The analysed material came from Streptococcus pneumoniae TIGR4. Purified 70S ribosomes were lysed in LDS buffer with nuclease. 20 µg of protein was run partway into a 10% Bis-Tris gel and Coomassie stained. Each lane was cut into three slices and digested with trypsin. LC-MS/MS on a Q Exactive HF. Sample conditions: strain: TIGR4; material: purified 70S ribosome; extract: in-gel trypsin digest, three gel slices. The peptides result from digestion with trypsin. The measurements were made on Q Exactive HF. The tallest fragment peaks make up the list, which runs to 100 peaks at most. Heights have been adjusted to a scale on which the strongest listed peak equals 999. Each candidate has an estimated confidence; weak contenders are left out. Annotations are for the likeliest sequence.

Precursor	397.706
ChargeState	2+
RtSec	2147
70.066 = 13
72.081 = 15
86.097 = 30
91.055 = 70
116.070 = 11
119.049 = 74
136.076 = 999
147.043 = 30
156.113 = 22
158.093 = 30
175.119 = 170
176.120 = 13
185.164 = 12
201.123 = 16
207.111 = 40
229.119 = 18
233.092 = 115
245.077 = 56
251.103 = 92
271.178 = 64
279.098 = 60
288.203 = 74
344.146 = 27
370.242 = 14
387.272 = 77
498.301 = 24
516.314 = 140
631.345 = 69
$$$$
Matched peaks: 516.314 -> y5, 631.345 -> y6, 279.098 -> b2, 370.242 -> y4-H2O, 251.103 -> a2, 86.097 -> imm(L/I), 136.076 -> imm(Y)
Candidate sequences:
1) YDQLAGK	85%
Matched intensity: 59%; Bond coverage: 2 of 6; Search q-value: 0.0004; Source protein: Glutamine ABC transporter permease (glnP, A0AA95D7R3); Protein positions: 125-131; Taxon: Streptococcus pneumoniae; Observed mass: 793.397 Da; Order taken from the database: Q3-K7